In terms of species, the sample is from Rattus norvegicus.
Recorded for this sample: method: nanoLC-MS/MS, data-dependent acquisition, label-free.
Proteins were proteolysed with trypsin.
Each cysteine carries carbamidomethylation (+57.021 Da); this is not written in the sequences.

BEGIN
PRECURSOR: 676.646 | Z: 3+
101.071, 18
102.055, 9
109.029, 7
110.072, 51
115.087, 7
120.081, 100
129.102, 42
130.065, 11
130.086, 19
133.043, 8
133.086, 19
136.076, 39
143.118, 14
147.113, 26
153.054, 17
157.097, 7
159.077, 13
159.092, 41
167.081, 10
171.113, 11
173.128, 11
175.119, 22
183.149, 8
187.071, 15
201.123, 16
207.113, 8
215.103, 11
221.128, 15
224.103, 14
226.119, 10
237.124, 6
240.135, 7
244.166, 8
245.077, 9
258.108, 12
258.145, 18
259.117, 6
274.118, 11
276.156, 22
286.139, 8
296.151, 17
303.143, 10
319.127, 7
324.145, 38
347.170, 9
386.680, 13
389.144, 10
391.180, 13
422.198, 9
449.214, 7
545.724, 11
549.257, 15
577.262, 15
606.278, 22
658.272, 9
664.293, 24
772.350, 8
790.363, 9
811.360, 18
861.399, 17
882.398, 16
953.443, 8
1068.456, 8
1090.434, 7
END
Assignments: 120.081 (imm. F); 110.072 (imm. H); 129.102 (y1-H2O); 159.092 (imm. W); 324.145 (b2); 147.113 (y1); 664.293 (y5); 606.278 (b5); 276.156 (y2); 130.086 (y1-NH3); 258.145 (y2-H2O); 811.360 (y6); 101.071 (imm. Q); 296.151 (a2); 861.399 (b8); 882.398 (y7); 549.257 (b4); 187.071 (DA internal); 577.262 (y4); 143.118 (AV-CO internal); 159.077 (SA internal); 391.180 (y3); 386.680 (b7-H2O^2+); 258.108 (DAA internal); 274.118 (SW internal); 171.113 (AV internal); 215.103 (VD internal); 226.119 (PQ internal); 389.144 (SWD internal); 422.198 (b8-H2O^2+); 245.077 (DE internal); 102.055 (imm. E); 790.363 (b7); 953.443 (y8); 1068.456 (y9); 286.139 (AVD internal); 772.350 (b7-H2O)
Proposed sequence: HWPQGPSAVDAAFSWDEK - 99%
Modifications: none
Molecular formula: C93H126N24O28
Calculated monoisotopic mass: 2026.9173 Da
Share of listed intensity explained: 70%
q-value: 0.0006
Organism: Rattus norvegicus
Precursor neutral mass: 2026.916 Da
Specificity: one end was not made by the enzyme
Order not shown by the fragments: H1-W2, P3-Q4, P6-S7